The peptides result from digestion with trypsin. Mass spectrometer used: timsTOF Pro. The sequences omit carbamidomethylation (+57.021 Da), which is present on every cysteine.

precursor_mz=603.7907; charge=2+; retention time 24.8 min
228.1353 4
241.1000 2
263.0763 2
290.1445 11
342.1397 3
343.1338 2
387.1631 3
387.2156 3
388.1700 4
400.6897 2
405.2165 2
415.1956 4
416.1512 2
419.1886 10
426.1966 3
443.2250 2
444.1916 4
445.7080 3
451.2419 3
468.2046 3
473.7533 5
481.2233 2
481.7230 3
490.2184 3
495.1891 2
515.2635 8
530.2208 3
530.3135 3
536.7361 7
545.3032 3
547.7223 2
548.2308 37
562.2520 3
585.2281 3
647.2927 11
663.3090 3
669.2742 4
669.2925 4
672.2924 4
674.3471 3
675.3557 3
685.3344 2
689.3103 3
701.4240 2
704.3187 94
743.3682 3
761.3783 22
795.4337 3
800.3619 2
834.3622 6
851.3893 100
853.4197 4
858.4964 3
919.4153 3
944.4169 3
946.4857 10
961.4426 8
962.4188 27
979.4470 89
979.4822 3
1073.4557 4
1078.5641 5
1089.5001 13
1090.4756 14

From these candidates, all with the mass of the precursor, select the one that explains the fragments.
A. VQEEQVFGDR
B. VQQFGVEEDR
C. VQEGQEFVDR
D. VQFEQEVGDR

It is B, VQQFGVEEDR. b and y ion matches: 4 for A, 9 for B, 4 for C and 4 for D.

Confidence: almost certain
Ions assigned: b2 (228.14); y2 (290.14); y3 (419.19); y7 2+ (426.20); y8-H2O 2+ (481.22); y8-H2O 2+ M+1 (481.72); y4-H2O (530.22); y4 (548.23); y5 (647.29); y6 (704.32); y7-NH3 (834.36); y7 (851.39); y8-H2O (961.44); y8-NH3 (962.42); y8 (979.45); y9-H2O (1089.50); y9-NH3 (1090.48)